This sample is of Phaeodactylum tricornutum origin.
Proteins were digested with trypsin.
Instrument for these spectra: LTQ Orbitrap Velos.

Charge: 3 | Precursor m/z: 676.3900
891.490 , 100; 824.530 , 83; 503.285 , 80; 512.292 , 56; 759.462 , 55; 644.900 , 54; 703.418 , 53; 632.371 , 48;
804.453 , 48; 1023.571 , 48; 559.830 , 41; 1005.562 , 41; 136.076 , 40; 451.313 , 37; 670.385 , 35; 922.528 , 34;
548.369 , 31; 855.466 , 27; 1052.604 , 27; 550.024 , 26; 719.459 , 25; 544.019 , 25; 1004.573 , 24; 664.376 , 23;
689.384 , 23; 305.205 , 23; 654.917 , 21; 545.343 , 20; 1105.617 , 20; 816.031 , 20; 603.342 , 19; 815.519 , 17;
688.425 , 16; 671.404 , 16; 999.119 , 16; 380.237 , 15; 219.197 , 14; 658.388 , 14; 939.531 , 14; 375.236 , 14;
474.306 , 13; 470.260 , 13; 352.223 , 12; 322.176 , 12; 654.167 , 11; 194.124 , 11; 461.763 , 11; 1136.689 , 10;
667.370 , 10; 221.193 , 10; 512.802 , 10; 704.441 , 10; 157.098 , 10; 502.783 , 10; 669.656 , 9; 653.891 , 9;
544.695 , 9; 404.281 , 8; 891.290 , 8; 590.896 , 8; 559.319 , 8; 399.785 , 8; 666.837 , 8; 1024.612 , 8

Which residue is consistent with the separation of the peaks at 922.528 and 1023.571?
A difference of 101.043 is observed; it matches threonine (T), residue mass 101.048.

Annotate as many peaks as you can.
{"136.076": "Imm-Y", "375.236": "y3+", "404.281": "b1+", "474.306": "y4+", "502.783": "y10++", "545.343": "y5+", "632.371": "y6+", "670.385": "prec-H2O+++", "688.425": "b5+", "703.418": "y7+", "759.462": "b6+", "804.453": "y8+", "891.490": "y9+", "922.528": "b7+", "1004.573": "y10+", "1005.562": "b8-H2O+", "1023.571": "b8+", "1105.617": "y11+"}

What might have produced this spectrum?
1) [iTRAQ8plex]-VVAGGAYTLSTASAVTVR - high